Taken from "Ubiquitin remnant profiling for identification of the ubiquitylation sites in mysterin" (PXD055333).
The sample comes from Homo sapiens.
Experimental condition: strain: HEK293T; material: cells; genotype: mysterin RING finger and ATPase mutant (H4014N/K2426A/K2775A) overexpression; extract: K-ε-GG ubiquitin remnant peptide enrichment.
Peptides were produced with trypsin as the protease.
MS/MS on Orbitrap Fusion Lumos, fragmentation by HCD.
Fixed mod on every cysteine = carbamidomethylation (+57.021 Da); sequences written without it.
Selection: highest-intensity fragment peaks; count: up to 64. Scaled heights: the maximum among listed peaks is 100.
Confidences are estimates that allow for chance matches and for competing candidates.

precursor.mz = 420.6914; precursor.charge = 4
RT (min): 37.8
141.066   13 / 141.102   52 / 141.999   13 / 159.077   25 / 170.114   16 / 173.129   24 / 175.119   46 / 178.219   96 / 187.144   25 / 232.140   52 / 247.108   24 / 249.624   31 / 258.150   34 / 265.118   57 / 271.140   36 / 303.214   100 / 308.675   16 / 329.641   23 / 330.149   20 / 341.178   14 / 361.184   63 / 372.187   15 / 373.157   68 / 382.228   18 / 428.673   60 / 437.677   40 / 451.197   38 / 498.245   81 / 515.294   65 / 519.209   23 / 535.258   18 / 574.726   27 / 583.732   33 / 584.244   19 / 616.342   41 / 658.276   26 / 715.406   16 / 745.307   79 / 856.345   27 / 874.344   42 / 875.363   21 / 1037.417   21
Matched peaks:
141.066,b2-H2O
159.077,b2
175.119,y1
232.140,y2
249.624,y4^2
329.641,y5^2
361.184,y3
372.187,K(gg)E internal
373.157,y6^2
428.673,y7-H2O^2
437.677,y7^2
498.245,y4
519.209,y8^2
574.726,y9-H2O^2
583.732,y9^2
658.276,y5
745.307,y6
856.345,y7-H2O
874.344,y7
1037.417,y8
Proposed sequence: GTLK(gg)EYESCHEGR
Confidence: 0.99
Formula: C68H106N22O26S
Precursor error: -0.3 ppm
Explained intensity: 51%
Backbone bonds with an ion: 10 of 12
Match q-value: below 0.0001
Organism: Homo sapiens
Measured neutral mass: 1678.736 Da
Stretches of unproven order: G1-T2, L3-K4